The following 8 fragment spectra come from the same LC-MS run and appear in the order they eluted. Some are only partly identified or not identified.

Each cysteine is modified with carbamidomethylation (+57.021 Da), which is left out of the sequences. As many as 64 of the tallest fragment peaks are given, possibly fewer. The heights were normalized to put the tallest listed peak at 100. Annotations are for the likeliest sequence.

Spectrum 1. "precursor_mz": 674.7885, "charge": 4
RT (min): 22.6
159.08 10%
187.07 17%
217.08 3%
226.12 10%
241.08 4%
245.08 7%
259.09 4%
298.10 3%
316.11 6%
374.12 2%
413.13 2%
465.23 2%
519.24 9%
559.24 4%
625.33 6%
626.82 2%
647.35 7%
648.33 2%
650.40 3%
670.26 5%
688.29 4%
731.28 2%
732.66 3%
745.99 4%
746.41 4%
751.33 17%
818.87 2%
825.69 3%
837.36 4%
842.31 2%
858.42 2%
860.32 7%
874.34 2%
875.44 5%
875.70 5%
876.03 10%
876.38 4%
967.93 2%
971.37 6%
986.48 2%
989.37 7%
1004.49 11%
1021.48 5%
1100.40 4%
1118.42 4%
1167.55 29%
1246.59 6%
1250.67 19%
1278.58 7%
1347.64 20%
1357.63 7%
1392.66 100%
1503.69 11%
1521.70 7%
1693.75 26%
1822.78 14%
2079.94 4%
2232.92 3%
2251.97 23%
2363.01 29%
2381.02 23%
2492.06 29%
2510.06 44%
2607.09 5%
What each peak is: -
Rank 1: unknown
Observed mass: 2695.125 Da

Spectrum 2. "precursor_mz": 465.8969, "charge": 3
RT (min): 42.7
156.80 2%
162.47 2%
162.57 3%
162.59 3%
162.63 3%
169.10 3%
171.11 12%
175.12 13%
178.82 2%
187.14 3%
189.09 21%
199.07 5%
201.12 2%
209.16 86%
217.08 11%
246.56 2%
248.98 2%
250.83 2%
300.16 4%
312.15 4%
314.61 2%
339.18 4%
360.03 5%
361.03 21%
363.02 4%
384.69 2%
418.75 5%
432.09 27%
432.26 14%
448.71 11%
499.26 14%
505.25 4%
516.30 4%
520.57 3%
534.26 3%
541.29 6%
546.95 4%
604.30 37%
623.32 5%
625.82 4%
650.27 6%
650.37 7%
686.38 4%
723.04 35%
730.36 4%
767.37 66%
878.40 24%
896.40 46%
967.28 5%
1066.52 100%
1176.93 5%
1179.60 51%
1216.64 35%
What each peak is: -
Rank 1: not identified
Observed mass: 1394.669 Da

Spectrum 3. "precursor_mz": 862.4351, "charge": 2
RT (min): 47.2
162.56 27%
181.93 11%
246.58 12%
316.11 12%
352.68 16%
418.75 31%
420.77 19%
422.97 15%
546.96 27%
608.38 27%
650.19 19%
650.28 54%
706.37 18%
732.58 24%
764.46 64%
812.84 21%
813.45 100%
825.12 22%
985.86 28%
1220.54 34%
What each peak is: -
Rank 1: not identified
Observed mass: 1722.856 Da

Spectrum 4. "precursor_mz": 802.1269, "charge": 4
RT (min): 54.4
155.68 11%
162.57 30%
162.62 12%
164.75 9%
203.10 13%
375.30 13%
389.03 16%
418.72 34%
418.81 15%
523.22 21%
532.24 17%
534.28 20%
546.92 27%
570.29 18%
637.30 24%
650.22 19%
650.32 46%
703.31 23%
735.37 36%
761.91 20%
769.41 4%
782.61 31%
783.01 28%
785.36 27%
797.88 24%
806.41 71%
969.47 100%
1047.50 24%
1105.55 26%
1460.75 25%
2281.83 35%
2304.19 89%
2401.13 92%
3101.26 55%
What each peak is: -
Rank 1: none found
Observed mass: 3204.478 Da

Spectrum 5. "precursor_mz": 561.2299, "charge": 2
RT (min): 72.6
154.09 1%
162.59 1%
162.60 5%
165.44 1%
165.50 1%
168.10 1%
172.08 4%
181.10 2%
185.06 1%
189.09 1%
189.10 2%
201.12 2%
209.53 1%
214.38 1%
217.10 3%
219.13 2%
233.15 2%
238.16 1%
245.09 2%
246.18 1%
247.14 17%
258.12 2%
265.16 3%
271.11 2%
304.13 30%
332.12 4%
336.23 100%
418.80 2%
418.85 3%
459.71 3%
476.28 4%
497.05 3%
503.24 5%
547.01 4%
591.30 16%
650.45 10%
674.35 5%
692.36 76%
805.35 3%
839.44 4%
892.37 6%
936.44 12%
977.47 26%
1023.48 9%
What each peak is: -
Rank 1: no reliable match
Observed mass: 1120.445 Da

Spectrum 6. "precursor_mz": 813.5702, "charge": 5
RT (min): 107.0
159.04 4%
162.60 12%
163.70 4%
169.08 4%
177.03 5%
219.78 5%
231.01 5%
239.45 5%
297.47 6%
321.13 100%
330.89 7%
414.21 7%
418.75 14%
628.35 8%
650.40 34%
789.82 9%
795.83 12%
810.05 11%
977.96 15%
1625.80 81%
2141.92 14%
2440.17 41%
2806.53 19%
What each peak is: -
Rank 1: not identified
Observed mass: 4062.815 Da

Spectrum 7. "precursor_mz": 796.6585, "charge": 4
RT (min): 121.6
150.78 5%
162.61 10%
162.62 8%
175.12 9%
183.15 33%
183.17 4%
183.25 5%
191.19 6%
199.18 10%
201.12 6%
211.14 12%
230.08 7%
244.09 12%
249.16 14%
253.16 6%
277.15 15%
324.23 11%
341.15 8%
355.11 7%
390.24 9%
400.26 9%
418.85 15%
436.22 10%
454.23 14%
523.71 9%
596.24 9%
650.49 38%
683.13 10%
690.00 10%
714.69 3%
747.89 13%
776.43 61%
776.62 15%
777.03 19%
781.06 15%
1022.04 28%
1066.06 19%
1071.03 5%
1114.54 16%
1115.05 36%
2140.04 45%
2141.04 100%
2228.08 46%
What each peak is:
| m/z | ion |
|---|---|
| 2141.04 | y19 |
| 2228.08 | y20 |
| 1022.04 | y19-H3PO4++ |
| 1114.54 | y20++ |
| 781.06 | y21+++ |
| 454.23 | b4 |
| 244.09 | b2 |
| 324.23 | PII internal |
| 436.22 | b4-H2O |
| 400.26 | y3 |
| 175.12 | y1 |
| 390.24 | ILY internal |
| 341.15 | b3 |
| 1071.03 | y19++ |
Rank 1: ENPIILYLSPTVEGIHAPNKFDAPS[Phospho]PKR
Probability correct: 0.65
Runners-up: ENPIILYLSPT[Phospho]VEGIHAPNKFDAPSPKR, 0.25
Observed mass: 3182.605 Da

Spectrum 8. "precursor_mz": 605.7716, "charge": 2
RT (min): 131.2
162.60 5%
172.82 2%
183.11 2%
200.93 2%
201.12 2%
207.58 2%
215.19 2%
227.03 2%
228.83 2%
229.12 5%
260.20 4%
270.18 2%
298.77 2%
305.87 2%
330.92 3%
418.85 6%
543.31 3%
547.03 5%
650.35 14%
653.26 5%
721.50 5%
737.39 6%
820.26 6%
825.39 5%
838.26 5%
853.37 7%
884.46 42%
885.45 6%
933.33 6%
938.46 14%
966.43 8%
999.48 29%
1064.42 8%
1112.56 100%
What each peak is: -
Rank 1: no peptide assigned
Observed mass: 1209.529 Da

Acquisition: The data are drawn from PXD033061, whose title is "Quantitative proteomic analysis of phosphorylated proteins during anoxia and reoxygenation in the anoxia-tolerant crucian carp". The sample comes from Carassius carassius. The sample: material: brain; extract: phosphopeptides (TiO2 enrichment). Digested with trypsin. Data were collected on Q Exactive.